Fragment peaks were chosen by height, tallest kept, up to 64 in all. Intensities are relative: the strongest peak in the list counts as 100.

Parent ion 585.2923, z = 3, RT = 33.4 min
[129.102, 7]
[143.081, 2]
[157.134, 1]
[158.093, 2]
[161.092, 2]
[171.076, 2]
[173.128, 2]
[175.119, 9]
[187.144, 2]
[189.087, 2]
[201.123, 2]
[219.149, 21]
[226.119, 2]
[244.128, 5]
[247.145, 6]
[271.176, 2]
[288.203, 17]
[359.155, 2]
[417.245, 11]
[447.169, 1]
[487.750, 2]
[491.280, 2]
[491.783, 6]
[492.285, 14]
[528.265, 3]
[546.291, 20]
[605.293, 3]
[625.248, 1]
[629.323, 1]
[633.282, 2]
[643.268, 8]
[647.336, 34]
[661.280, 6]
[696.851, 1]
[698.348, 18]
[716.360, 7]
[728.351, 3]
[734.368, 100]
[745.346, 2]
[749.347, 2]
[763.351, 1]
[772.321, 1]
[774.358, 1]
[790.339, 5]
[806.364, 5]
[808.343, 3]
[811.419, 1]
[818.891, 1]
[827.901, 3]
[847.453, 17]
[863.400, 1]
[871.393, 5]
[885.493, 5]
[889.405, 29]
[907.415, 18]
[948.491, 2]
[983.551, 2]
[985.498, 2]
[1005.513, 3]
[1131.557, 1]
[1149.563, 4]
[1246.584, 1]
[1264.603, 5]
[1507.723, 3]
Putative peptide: VFDKDGSGTISTEELR
Confidence in the match: confident
Modifications: none; Chemical formula: C74H120N20O29; Monoisotopic mass: 1752.8530 Da; Backbone bonds with an ion: 14 of 15; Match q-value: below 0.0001; Source protein: Calmodulin (SMACR_07478, A0A8S8ZKJ6); Residues: 95-110; Species: Sordaria macrospora; Observed mass: 1752.855 Da; Order not shown by the fragments: G6-S7
Peaks accounted for: y1-NH3+ 158.093 | int. ST-CO 161.092 | int. ST-H2O 171.076 | int. IS-CO 173.128 | y1+ 175.119 | int. ST 189.087 | int. IS 201.123 | a2+ 219.149 | int. DK 244.128 | b2+ 247.145 | y2-NH3+ 271.176 | y2+ 288.203 | int. DKD 359.155 | y3+ 417.245 | int. STEE 447.169 | y4+ 546.291 | b5+ 605.293 | y5-H2O+ 629.323 | y5+ 647.336 | y13++ 696.851 | y6-H2O+ 716.360 | y6+ 734.368 | b7+ 749.347 | b8+ 806.364 | y15-H2O++ 818.891 | y15++ 827.901 | y7+ 847.453 | b9-H2O+ 889.405 | b9+ 907.415 | y8+ 948.491 | y9+ 1005.513 | y11-H2O+ 1131.557 | y12-H2O+ 1246.584 | y12+ 1264.603 | y14+ 1507.723

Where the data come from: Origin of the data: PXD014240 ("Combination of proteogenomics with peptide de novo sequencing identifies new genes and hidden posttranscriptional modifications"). Organism: Sordaria macrospora. Conditions of this sample: strain: R19027 (wild type); genotype: wild type; genome: PRJNA391581; material: mycelium; time: 7 days; medium: BMM liquid medium; method: trypsin digestion, pH 8. Peptides were produced with trypsin as the protease.